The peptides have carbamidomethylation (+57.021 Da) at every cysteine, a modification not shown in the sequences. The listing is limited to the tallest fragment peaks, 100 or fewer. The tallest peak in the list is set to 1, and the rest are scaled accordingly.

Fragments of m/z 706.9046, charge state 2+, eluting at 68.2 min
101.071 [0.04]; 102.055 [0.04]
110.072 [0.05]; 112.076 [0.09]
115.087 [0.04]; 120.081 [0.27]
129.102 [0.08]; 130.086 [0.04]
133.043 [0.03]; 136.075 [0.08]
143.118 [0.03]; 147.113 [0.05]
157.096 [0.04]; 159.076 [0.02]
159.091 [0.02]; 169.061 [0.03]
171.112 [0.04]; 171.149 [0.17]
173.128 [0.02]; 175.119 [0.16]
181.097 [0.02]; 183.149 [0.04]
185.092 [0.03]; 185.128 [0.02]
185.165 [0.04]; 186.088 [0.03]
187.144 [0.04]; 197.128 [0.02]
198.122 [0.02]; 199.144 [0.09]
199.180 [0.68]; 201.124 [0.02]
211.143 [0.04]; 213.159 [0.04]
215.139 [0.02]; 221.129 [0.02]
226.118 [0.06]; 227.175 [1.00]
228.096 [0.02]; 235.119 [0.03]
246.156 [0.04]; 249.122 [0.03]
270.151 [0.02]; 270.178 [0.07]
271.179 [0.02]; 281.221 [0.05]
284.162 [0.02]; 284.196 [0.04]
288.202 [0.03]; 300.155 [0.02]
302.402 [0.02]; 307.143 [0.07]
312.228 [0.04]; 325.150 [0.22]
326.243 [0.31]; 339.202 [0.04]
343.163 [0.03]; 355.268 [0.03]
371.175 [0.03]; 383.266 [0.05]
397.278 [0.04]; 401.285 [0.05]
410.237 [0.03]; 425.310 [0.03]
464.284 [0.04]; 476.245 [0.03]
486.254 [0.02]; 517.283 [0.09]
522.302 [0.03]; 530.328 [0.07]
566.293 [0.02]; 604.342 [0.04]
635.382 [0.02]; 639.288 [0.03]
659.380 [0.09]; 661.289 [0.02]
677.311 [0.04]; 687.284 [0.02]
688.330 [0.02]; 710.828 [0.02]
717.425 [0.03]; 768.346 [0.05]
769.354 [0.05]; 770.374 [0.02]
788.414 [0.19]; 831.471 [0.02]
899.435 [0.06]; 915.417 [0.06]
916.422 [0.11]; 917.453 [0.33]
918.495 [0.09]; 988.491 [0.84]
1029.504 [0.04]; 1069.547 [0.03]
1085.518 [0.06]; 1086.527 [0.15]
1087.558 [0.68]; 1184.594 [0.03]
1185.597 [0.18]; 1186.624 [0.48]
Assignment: LLVVAEEEELLR (0.99)
Formula: C63H109N15O21 | Theoretical neutral mass: 1411.7922 Da | Error: +1.7 ppm | Matched intensity: 62% | Residues whose order the peaks leave open: none
Peak labels:
immonium E 102.06
internal VA-CO 143.12
internal VA 171.11
internal VV-CO 171.15
y1 175.12
internal LV-CO 185.17
internal VV 199.14
a2 199.18
internal LV 213.16
b2 227.18
internal VVA 270.18
y2-NH3 271.18
y2 288.20
internal VAE 300.16
internal LVV 312.23
b3 326.24
internal LVVA 383.27
y3 401.29
b4 425.31
y4 530.33
y6 788.41
y7-H2O 899.44
y7 917.45
y8 988.49
y9-H2O 1069.55
y9 1087.56
y10 1186.62

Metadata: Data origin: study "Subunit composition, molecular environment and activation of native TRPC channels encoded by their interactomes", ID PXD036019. The study covers Mus musculus and Rattus norvegicus. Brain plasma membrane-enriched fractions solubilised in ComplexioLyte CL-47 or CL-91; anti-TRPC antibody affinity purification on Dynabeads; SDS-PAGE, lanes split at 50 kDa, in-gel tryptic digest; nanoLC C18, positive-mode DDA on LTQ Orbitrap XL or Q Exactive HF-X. Sample details: material: brain plasma membrane-enriched fraction; genotype: TRPC1 knockout; treatment: affinity purification with anti-TRPC1 antibodies (1A+1B); extract: solubilised in ComplexioLyte CL-91. Proteins were subjected to digestion with trypsin.